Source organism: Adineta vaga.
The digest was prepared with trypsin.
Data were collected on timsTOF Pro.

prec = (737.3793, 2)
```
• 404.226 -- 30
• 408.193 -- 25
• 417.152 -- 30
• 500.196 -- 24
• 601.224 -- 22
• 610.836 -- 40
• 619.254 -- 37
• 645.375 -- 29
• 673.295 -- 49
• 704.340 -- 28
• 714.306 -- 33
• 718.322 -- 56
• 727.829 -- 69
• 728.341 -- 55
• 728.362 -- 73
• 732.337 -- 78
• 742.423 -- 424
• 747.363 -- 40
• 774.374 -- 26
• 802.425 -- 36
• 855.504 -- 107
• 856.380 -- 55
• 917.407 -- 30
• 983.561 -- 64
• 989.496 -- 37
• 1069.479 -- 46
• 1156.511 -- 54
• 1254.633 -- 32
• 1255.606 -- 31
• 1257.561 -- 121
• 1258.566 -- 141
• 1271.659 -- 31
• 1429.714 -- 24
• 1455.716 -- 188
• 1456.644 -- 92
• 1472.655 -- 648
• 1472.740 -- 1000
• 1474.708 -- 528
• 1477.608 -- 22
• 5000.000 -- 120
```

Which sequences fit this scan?
  TTC[Carbamidomethyl]QQLPQITQR (secure)

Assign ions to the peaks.
y3 404.226, b5 619.254, y5 645.375, a6 704.340, b6 732.337, y6 742.423, y7 855.504, y8 983.561, y10-17 1254.633, y10 1271.659

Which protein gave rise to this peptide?
RBR-type E3 ubiquitin transferase (EDS130_LOCUS42996, A0A815TJS8, Adineta ricciae), residues 640 to 651; the same sequence is also encoded elsewhere (other genes: 2).

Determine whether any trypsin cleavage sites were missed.
No missed cleavages.

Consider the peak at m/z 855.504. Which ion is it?
The signal at m/z 855.504 is annotated y7: the last 7 residues (LPQITQR), charge 1+.